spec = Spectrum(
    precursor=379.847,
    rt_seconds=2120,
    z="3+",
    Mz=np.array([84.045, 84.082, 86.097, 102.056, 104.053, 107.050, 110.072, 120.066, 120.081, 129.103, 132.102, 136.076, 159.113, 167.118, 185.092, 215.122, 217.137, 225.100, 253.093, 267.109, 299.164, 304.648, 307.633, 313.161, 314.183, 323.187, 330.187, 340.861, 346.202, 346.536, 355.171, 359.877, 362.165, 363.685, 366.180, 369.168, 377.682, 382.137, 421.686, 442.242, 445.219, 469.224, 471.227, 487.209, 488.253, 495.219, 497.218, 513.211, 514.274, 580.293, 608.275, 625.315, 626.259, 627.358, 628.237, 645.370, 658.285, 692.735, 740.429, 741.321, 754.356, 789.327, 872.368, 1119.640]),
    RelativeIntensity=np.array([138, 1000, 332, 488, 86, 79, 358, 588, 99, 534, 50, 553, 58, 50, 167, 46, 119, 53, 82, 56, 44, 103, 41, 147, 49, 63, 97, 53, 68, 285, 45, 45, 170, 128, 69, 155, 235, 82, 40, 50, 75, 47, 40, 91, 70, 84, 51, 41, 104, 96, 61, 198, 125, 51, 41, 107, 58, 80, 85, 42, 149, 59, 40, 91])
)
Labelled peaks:
* 120.07 = y1 +T
* 488.25 = b4
* 625.32 = b5 +H
* 313.16 = b5²⁺
* 754.36 = b6 +E
* 377.68 = b6²⁺
* 102.06 = y1-H2O
* 471.23 = b4-NH3
* 304.65 = b5-NH3²⁺
* 369.17 = b6-NH3²⁺
* 225.10 = internal-DH-CO
* 253.09 = internal-DH
* 267.11 = internal-HE
* 366.18 = internal-LDH
* 382.14 = internal-DHE
* 495.22 = internal-LDHE
* 497.22 = internal-MLDH
* 84.05 = Imm-E-H2O
* 84.08 = Imm-K-NH3
* 86.10 = Imm-L/I
* 104.05 = Imm-M
* 110.07 = Imm-H
* 136.08 = Imm-Y
Proposed peptides: {"KMLDHEYTT": "99%"}
Modified residues: none | Theoretical neutral mass: 1136.5172 Da | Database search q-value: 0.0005 | Residues the ladder does not order: K1-D4, Y7-T8

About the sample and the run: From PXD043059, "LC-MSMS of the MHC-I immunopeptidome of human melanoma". This one is from Homo sapiens. Experimental condition: extract: MHC class I immunoprecipitated peptides. These peptides were analyzed without prior protease digestion. Instrument of acquisition: orbitrap.